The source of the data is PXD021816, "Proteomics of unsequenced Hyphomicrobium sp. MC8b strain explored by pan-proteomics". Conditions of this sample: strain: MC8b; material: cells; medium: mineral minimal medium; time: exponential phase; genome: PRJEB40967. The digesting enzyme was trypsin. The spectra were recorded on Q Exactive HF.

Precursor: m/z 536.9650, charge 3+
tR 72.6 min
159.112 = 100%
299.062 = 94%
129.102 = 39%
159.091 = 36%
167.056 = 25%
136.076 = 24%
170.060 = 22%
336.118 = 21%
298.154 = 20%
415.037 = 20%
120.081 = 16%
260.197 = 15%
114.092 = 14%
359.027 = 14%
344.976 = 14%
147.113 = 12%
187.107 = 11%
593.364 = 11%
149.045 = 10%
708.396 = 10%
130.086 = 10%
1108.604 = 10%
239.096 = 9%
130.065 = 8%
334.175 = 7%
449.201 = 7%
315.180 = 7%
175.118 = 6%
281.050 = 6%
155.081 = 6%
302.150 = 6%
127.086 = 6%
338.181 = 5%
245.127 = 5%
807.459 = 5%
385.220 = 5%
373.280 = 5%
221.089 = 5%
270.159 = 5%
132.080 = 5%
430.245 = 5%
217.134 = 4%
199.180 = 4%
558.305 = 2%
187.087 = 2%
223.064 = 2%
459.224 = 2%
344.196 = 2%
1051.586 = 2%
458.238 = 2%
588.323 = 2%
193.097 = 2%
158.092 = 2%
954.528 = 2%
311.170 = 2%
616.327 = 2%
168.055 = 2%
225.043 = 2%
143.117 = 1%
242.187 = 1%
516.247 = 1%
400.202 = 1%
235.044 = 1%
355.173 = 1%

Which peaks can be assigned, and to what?
147.113: y1+
260.197: y2+
373.280: y3+
593.364: y5+
708.396: y6+
807.459: y7+
954.528: y8+
1051.586: y9+
1108.604: y10+
187.107: b2+
558.305: b5+
129.102: y1-H2O+
130.086: y1-NH3+
242.187: y2-H2O+
355.173: b3-H2O+
159.112: a2+
302.150: internal GPF
334.175: internal GYL
336.118: internal DGY
344.196: internal PFV
430.245: internal KGPF
449.201: internal DGYL
459.224: internal PFVD
516.247: internal PFVDG
120.081: imm. F
136.076: imm. Y
159.091: imm. W

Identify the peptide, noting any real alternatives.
{"SVWKGPFVDGYLLK": "99%"}

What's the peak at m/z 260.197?
The ion y2+ gives the peak at m/z 260.197; it corresponds to the last 2 residues (LK), charge 1+.

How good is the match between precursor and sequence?
A theoretical m/z of 536.9643 puts the error at +1.2 ppm.

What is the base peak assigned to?
The identity of the m/z 159.112 peak is a2+: the first 2 residues (SV), charge 1+, minus CO.